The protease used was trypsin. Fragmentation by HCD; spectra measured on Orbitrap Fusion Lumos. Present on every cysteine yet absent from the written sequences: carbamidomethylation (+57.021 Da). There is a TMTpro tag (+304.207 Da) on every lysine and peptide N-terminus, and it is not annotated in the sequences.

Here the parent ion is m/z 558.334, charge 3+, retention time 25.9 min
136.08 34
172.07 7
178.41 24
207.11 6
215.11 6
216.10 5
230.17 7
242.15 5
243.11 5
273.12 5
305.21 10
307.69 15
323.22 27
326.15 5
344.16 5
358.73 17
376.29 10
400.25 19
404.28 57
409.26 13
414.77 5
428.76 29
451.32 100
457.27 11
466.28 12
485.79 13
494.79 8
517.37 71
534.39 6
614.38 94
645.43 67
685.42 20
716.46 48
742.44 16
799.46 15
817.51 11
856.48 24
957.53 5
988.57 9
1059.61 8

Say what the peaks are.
[(136.08, "imm. Y"), (172.07, "int. GGG"), (216.10, "int. TGG"), (242.15, "int. IQ"), (243.11, "int. GGGA"), (273.12, "int. TGGG"), (305.21, "intact tag"), (307.69, "y2²⁺"), (376.29, "a1"), (404.28, "b1"), (451.32, "y1"), (517.37, "b2"), (614.38, "y2"), (645.43, "b3"), (685.42, "y3"), (716.46, "b4"), (742.44, "y4"), (799.46, "y5"), (817.51, "b5"), (856.48, "y6"), (957.53, "y7"), (988.57, "b8"), (1059.61, "b9")]

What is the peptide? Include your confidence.
VIQATGGGAYK [confident]

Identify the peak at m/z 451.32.
m/z 451.32 is y1: the last residue (K), charge 1+.

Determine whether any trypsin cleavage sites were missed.
Zero.

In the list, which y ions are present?
y1, y2, y3, y4, y5, y6 and y7.

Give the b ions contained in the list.
b1, b2, b3, b4, b5, b8 and b9.